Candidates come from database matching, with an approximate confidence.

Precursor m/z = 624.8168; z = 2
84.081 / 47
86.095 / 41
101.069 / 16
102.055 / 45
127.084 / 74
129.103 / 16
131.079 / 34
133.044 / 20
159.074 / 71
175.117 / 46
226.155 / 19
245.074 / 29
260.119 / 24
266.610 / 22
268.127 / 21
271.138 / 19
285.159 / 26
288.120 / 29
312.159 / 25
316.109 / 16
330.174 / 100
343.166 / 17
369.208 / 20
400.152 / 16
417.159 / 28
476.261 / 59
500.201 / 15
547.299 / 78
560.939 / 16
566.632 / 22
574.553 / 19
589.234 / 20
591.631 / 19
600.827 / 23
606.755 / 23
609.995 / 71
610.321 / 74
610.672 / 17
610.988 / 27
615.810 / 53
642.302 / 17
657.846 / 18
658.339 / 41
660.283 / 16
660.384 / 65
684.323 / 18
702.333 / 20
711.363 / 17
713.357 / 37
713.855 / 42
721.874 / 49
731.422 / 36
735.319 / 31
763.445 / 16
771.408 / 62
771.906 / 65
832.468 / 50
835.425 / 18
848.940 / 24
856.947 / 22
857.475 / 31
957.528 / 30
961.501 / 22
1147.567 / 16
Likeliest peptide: TGEETALAGIMR
Reliability: 99%
Calculated monoisotopic mass: 1247.6180 Da; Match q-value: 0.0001; Order taken from the database: G9-M11
Peak labels: 86.095 [L/I immonium], 102.055 [E immonium], 131.079 [a2], 159.074 [b2], 175.117 [y1], 260.119 [a3], 288.120 [b3], 417.159 [b4], 476.261 [y4], 500.201 [b5-H2O], 547.299 [y5], 589.234 [b6], 615.810 [parent-H2O++], 660.384 [y6], 684.323 [b7-H2O], 702.333 [b7], 731.422 [y7], 832.468 [y8], 961.501 [y9], 1147.567 [y11]

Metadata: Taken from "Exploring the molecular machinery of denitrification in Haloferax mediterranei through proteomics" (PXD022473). Organism of origin: Haloferax mediterranei ATCC 33500. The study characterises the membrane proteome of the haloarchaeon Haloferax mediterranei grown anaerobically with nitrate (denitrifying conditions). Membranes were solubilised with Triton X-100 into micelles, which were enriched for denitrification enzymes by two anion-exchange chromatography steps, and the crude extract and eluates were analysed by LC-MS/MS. Experimental condition: strain: R-4 (ATCC 33500); material: membrane fraction (detergent micelles); genotype: wild type; treatment: anaerobic with 50 mM nitrate (denitrifying); time: 6 days anaerobic incubation; medium: 20% salt water with 0.5% yeast extract; extract: Triton X-100 solubilised membrane proteins; method: reversed-phase peptide LC, positive ESI QTOF, Auto MS/MS. The protease here was trypsin. The method of fragmentation was CID.